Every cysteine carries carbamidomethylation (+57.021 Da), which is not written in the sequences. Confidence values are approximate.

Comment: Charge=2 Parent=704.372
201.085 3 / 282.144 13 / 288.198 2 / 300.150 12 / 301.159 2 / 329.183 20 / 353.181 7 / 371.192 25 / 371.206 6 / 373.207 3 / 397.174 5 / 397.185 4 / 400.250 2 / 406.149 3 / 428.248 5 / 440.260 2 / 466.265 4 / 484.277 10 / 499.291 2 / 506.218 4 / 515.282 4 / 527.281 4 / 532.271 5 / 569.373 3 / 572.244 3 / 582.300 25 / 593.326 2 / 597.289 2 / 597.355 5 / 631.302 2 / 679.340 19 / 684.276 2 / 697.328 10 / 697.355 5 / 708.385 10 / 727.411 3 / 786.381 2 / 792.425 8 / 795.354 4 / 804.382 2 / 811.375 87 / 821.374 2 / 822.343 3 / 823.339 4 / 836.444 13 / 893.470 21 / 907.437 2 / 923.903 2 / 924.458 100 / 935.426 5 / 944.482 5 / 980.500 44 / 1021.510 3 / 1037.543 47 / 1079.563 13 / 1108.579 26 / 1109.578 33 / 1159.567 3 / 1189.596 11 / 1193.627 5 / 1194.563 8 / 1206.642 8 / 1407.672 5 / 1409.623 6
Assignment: TINVSTLFEEVR
Reliability: 99%
Modified residues: none
Chemical formula: C62H102N16O21
Monoisotopic mass: 1406.7405 Da
Share of listed intensity explained: 20%
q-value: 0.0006
Precursor neutral mass: 1406.729 Da
What each peak is:
201.085 3 ? / 282.144 13 ? / 288.198 2 ? / 300.150 12 ? / 301.159 2 ? / 329.183 20 b3 / 353.181 7 ? / 371.192 25 ? / 371.206 6 ? / 373.207 3 ? / 397.174 5 ? / 397.185 4 ? / 400.250 2 ? / 406.149 3 ? / 428.248 5 b4 / 440.260 2 ? / 466.265 4 ? / 484.277 10 ? / 499.291 2 ? / 506.218 4 ? / 515.282 4 b5 / 527.281 4 ? / 532.271 5 y4 / 569.373 3 ? / 572.244 3 ? / 582.300 25 ? / 593.326 2 ? / 597.289 2 ? / 597.355 5 ? / 631.302 2 ? / 679.340 19 y5 / 684.276 2 ? / 697.328 10 ? / 697.355 5 ? / 708.385 10 ? / 727.411 3 ? / 786.381 2 ? / 792.425 8 y6 / 795.354 4 ? / 804.382 2 ? / 811.375 87 ? / 821.374 2 ? / 822.343 3 ? / 823.339 4 ? / 836.444 13 ? / 893.470 21 y7 / 907.437 2 ? / 923.903 2 ? / 924.458 100 ? / 935.426 5 ? / 944.482 5 ? / 980.500 44 y8 / 1021.510 3 ? / 1037.543 47 ? / 1079.563 13 y9 / 1108.579 26 ? / 1109.578 33 ? / 1159.567 3 ? / 1189.596 11 ? / 1193.627 5 y10 / 1194.563 8 ? / 1206.642 8 ? / 1407.672 5 ? / 1409.623 6 ?

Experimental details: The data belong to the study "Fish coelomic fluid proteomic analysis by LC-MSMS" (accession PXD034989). The proteins had been digested by trypsin. MS instrument: timsTOF Pro.